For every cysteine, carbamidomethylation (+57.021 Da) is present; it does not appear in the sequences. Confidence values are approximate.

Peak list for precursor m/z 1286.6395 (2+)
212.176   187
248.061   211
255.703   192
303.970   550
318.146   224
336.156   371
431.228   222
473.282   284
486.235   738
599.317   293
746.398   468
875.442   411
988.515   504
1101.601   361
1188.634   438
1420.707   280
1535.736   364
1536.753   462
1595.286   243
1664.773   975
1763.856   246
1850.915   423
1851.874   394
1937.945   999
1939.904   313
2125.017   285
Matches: {"AYTISVSSVEDTMSLLECLGQIR": "99%"}
Modifications: only the fixed ones
Calculated monoisotopic mass: 2571.2560 Da
Mass error: +3.3 ppm
Intensity explained: 67%
Bonds covered: 13 of 22
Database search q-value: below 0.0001
Residues whose order the peaks leave open: A1-T3, I4-V6, T12-M13, C18-L19, G20-R23
Peak identities: b3-H2O (318.146) | b3 (336.156) | b4-H2O (431.228) | y4 (473.282) | y6 (746.398) | y7 (875.442) | y8 (988.515) | y9 (1101.601) | y10 (1188.634) | y12 (1420.707) | y13 (1535.736) | y13 isotope (1536.753) | y14 (1664.773) | y15 (1763.856) | y16 (1850.915) | y17 (1937.945)

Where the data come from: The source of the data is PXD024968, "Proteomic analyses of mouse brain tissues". This sample is of Mus musculus origin. Digestion enzyme: trypsin. Instrument = Q Exactive HF; fragmentation = HCD.